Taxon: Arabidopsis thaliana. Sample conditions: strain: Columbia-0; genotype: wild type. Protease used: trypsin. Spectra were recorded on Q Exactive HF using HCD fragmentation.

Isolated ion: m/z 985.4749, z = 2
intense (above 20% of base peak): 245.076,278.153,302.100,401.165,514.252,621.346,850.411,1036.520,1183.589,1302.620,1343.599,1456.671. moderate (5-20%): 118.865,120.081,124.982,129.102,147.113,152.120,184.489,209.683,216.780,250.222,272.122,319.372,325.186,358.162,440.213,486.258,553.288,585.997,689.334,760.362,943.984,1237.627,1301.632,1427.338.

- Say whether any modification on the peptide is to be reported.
  Yes. What should be reported: carbamidomethylation on C7.

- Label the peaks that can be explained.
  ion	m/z
y1	147.113
y2	278.153
y5	621.346
y7	850.411
y9	1036.520
y10	1183.589
y11	1343.599
y12	1456.671
b3	272.122
b4	401.165
b5	514.252
a2	129.102
a5	486.258
int(DE)	245.076
int(DEI)	358.162
imm(F)	120.081

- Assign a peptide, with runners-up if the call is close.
  * GVDEIIC[Carbamidomethyl]FSVNDPFVMK: 99%

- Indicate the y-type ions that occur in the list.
  y1, y2, y5, y7, y9, y10, y11 and y12.

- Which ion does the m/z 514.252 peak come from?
  Peak m/z 514.252 -> b5: the first 5 residues (GVDEI), charge 1+.